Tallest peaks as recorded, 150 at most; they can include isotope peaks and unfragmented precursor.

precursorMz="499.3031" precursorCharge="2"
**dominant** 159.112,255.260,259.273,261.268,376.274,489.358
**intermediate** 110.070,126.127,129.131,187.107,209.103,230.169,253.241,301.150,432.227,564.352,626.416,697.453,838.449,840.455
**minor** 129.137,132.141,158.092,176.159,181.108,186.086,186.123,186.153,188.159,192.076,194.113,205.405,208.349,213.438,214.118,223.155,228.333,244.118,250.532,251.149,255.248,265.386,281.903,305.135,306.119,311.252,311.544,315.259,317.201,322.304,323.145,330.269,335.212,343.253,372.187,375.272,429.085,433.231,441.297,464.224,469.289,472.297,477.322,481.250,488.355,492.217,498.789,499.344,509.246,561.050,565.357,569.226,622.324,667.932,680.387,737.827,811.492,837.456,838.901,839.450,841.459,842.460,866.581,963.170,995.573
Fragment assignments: y1 +K[+229.1629] at 376.274 | y2 +L at 489.358 | y3 +H at 626.416 | y4 +A at 697.453 | y5 +N at 811.492 | b2 +SV at 187.107 | b3 +N at 301.150 | b4 +A at 372.187 | b5 +H at 509.246 | b6 +L at 622.324 | b5-NH3 at 492.217 | a2 at 159.112 | a5 at 481.250 | internal NAH at 323.145 | immonium H at 110.070 | intact tag at 230.169 | reporter at 126.127 | reporter at 129.131 | reporter at 129.137
Top candidate: SVNAHLK[+229.1629] (confidence 0.95)
Modified residues: a TMT 6/10/11-plex tag on K7
Theoretical neutral mass: 996.5919 Da
Error: -0.3 ppm
Intensity explained: 47%
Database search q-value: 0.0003
Precursor neutral mass: 996.592 Da

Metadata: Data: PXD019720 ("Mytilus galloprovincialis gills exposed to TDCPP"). Species of origin: Mytilus galloprovincialis. Conditions of this sample: run type: fraction series; material: gills; mixed conditions: control, solvent control (acetone) and TDCPP 10 µg/L at 7 and 28 days; extract: high pH reversed-phase peptide fraction; fraction: fraction 3. Proteolytic enzyme: trypsin. Measurements were performed with LTQ Orbitrap Elite as the instrument.